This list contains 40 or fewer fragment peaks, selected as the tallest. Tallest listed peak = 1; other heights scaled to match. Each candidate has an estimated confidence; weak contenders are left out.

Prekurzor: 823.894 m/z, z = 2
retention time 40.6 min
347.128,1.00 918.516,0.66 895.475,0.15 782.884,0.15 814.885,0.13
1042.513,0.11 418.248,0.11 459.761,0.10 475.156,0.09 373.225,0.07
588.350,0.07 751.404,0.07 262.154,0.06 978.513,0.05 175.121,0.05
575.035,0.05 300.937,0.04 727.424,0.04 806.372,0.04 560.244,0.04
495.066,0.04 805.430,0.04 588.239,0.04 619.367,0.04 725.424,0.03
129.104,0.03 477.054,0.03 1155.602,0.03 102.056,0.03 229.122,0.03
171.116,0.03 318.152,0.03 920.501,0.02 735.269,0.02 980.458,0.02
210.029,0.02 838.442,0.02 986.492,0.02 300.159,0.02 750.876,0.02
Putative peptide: QTDM(ox)IM(ox)GSYGIGVSR
Match confidence: very high, 99%
Modified residues: oxidation on M4 and oxidation on M6; Bonds covered: 9 of 14; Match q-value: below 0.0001; Order not fixed by the main ion series: Q1-M4, G10-I11, G12-V13
Interpreted peaks: 175.121 -> y1+, 262.154 -> y2+, 318.152 -> int IM(ox)G, 418.248 -> y4+, 475.156 -> b4-NH3+, 588.239 -> b5-NH3+, 588.350 -> y6+, 735.269 -> b6-NH3+, 751.404 -> y7+, 814.885 -> parent-H2O++, 838.442 -> y8+, 895.475 -> y9+, 978.513 -> y10-CH4SO+, 1042.513 -> y10+, 1155.602 -> y11+

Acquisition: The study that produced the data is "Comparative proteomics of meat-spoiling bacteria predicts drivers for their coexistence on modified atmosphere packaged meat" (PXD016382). Conditions of this sample: material: bacterial cells; medium: meat simulation medium; time: exponential growth phase. Digestion of the proteins employed trypsin. The mass spectrometer used was Q Exactive HF-X, with HCD as the fragmentation method.